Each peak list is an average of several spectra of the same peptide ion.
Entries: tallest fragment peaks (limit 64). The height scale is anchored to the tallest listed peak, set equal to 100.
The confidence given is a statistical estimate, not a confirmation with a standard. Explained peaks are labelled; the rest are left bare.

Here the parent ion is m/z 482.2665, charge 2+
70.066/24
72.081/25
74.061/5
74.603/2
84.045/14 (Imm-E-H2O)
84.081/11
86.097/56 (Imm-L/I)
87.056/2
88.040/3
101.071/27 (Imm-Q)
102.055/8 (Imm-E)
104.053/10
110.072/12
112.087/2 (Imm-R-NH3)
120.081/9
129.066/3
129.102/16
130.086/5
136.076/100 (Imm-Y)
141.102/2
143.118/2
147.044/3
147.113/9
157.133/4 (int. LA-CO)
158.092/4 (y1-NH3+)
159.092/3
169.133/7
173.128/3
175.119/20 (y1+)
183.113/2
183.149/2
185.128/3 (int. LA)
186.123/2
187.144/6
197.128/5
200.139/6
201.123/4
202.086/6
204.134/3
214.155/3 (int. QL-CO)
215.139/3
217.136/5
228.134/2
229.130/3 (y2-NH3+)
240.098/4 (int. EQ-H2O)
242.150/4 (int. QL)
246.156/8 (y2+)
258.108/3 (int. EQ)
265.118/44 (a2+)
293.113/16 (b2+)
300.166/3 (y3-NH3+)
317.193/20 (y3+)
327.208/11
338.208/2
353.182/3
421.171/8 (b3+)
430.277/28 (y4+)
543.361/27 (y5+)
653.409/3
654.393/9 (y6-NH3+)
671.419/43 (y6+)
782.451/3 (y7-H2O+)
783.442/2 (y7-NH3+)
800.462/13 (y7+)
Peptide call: YEQLLAAR
ID confidence: almost certain
Modified residues: none
Calculated mass: 962.5185 Da
Bond coverage: 7 of 7
From protein: Isoaspartyl peptidase (iaaA, P37595)
Residues: 150-157
Order taken from the database: none

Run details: The material is from Escherichia coli. The fragmentation method was HCD.